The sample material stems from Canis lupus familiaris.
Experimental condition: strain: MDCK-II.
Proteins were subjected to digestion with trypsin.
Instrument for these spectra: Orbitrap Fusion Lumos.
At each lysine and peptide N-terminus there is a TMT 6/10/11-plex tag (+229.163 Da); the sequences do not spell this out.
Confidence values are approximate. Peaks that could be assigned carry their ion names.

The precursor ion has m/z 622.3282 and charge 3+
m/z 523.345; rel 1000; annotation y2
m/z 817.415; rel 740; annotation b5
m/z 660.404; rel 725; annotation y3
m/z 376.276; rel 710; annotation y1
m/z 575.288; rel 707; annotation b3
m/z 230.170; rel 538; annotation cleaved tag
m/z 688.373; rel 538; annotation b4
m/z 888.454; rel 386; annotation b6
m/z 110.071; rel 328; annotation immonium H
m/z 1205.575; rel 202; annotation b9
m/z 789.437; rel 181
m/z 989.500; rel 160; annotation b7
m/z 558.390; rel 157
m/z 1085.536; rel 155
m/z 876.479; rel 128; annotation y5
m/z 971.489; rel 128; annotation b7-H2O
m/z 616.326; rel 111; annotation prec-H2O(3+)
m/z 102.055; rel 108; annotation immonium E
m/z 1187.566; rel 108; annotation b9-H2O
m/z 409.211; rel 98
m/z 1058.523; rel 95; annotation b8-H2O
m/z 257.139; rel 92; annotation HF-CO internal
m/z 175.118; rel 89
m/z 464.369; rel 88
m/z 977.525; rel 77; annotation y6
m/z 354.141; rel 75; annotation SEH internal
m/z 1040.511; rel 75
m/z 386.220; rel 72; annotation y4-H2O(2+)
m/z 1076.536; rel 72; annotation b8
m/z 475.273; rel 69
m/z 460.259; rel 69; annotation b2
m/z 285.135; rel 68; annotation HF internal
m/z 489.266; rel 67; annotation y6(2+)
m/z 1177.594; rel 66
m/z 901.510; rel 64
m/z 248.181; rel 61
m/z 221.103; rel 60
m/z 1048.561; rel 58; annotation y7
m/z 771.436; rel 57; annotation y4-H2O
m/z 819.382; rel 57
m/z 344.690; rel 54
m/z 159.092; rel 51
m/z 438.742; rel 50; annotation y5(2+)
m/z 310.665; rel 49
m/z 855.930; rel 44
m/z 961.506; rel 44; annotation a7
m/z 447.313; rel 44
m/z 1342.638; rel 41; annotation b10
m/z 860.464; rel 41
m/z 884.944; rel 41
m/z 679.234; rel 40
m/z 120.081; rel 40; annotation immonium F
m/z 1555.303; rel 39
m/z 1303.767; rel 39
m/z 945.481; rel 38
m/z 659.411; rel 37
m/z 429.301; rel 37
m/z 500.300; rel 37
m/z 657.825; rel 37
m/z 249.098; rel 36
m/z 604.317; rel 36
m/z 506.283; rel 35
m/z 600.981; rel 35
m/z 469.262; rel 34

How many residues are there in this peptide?
A total of 12 residues.

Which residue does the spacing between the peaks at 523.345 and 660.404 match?
The residue matching the gap of 137.059 is histidine (H), residue mass 137.059.

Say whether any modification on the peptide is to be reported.
No.

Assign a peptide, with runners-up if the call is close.
#1 TEDLEATSEHFK | 0.99